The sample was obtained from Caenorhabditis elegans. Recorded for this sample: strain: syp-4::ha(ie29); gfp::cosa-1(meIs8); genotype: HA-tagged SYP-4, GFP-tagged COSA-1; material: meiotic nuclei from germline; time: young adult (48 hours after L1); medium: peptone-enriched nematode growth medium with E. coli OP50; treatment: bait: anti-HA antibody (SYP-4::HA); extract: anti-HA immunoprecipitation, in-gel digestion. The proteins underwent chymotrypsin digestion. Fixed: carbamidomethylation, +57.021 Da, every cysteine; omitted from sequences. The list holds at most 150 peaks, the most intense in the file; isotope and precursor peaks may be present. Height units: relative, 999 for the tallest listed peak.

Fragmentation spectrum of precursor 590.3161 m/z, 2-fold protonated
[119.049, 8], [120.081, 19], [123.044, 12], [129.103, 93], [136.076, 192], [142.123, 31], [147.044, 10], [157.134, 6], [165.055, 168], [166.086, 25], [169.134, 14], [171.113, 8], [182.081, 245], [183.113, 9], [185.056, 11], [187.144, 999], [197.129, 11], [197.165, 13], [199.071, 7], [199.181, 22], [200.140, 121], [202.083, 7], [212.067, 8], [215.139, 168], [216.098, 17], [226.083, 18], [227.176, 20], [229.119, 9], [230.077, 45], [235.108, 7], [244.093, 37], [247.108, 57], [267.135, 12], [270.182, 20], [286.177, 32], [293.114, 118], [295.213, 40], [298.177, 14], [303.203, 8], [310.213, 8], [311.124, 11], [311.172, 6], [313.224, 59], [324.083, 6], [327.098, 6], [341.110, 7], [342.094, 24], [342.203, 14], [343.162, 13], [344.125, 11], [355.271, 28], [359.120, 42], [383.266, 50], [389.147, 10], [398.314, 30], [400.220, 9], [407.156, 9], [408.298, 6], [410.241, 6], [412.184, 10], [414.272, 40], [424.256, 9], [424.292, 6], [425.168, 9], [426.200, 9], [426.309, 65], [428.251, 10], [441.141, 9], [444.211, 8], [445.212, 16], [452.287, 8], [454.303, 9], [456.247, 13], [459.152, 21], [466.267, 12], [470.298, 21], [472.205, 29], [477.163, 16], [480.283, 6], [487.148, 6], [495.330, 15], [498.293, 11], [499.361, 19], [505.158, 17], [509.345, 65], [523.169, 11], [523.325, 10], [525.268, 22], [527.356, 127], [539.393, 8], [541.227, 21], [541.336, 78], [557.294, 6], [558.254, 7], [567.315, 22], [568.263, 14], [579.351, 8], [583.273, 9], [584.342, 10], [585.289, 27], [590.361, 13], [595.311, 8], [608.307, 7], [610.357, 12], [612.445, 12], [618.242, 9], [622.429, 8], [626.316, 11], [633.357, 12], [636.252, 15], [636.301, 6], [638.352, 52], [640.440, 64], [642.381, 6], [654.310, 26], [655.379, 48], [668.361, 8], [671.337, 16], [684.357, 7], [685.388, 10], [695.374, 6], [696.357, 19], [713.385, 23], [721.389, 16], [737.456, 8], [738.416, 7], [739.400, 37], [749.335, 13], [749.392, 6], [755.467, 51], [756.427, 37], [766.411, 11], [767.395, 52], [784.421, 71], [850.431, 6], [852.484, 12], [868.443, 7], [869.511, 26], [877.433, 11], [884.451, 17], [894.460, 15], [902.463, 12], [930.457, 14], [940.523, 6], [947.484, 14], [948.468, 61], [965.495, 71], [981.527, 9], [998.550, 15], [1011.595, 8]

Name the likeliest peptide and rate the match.
TIAKLIDNEY
P(correct): 99%

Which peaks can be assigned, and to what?
136.076 [imm Y], 182.081 [y1], 187.144 [a2], 197.129 [b2-18], 199.181 [internal-LI-28], 200.140 [internal-AK], 202.083 [internal-DN-28], 215.139 [b2], 216.098 [internal-NE-28], 226.083 [internal-NE-18], 227.176 [internal-LI], 229.119 [internal-ID], 230.077 [internal-DN], 244.093 [internal-NE], 286.177 [b3], 293.114 [y2-18], 311.124 [y2], 313.224 [internal-IAK], 341.110 [internal-DNE-18], 342.203 [internal-LID], 343.162 [internal-IDN], 355.271 [internal-KLI], 359.120 [internal-DNE], 407.156 [y3-18], 414.272 [b4], 425.168 [y3], 426.309 [internal-IAKL], 456.247 [internal-LIDN], 470.298 [internal-KLID], 472.205 [internal-IDNE], 499.361 [a5], 509.345 [b5-18], 523.169 [y4-17], 527.356 [b5], 612.445 [a6], 622.429 [b6-18], 636.252 [y5-17], 640.440 [b6], 737.456 [b7-18], 749.335 [y6-17], 755.467 [b7], 852.484 [b8-17], 869.511 [b8], 877.433 [y7-17], 894.460 [y7], 947.484 [y8-18], 948.468 [y8-17], 965.495 [y8], 981.527 [b9-17], 998.550 [b9]

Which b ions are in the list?
b2, b3, b4, b5, b6, b7, b8 and b9.

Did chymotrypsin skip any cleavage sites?
1 missed: after L5.